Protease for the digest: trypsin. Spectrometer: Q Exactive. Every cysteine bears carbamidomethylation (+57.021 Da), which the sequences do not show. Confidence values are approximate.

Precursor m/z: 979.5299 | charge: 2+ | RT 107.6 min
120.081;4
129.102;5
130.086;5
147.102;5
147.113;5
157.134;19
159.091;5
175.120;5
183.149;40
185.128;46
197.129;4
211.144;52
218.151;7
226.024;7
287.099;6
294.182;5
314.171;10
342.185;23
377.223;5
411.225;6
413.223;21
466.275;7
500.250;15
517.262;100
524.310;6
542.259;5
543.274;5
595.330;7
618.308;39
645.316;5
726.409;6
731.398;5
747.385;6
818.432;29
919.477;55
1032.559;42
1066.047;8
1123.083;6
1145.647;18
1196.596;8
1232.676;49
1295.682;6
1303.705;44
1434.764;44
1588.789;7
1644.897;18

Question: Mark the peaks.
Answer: y1 +K (147.11), y2 +A (218.15), y5 +PSD (517.26), y6 +T (618.31), y7 +L (731.40), y8 +S (818.43), y9 +T (919.48), y10 +L (1032.56), y11 +L (1145.65), y12 +S (1232.68), y13 +A (1303.71), y14 +M (1434.76), y16 +PI (1644.90), b2 +LA (185.13), b3 +E (314.17), b4 +P (411.23), b5 +I (524.31), y1-H2O (129.10), y1-NH3 (130.09), a2 (157.13), int(PI-CO) (183.15), int(PI) (211.14), int(PIM) (342.19), int(PIMA) (413.22)

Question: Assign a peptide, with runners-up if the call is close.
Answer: LAEPIMASLLTSLTPSDAK (high)

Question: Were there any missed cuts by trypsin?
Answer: None.

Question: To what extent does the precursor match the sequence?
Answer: Calculated m/z 979.5294 implies an error of +0.5 ppm.

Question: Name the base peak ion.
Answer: The peak at m/z 517.262 belongs to y5, i.e. the last 5 residues (PSDAK), charge 1+.

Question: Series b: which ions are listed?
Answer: b2, b3, b4 and b5.